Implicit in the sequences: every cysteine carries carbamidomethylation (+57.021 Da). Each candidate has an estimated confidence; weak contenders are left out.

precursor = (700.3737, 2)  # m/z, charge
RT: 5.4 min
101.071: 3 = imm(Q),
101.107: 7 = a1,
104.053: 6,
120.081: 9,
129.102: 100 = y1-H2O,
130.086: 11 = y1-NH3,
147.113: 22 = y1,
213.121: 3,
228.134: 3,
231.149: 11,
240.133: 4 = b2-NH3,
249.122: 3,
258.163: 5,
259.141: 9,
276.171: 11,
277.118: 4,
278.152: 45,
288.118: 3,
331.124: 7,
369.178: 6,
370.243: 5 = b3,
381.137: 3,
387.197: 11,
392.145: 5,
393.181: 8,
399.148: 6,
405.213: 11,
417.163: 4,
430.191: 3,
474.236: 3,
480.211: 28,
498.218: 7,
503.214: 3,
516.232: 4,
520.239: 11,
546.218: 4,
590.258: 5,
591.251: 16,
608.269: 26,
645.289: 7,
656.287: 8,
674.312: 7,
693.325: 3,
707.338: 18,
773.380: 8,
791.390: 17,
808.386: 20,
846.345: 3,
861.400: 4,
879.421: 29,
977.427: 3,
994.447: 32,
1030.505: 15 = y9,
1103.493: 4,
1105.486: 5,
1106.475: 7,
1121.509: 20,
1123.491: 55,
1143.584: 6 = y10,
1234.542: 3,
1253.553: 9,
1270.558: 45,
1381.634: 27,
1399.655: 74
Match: KQLPDSNEIVEK (90%)
PTMs: none
Theoretical neutral mass: 1398.7355 Da
Error: -1.9 ppm
Residues whose order the peaks leave open: K1-Q2, P4-E11

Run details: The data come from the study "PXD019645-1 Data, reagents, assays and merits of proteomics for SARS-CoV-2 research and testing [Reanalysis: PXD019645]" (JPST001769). The digestion used trypsin. The mass spectrometer was Orbitrap Fusion Lumos.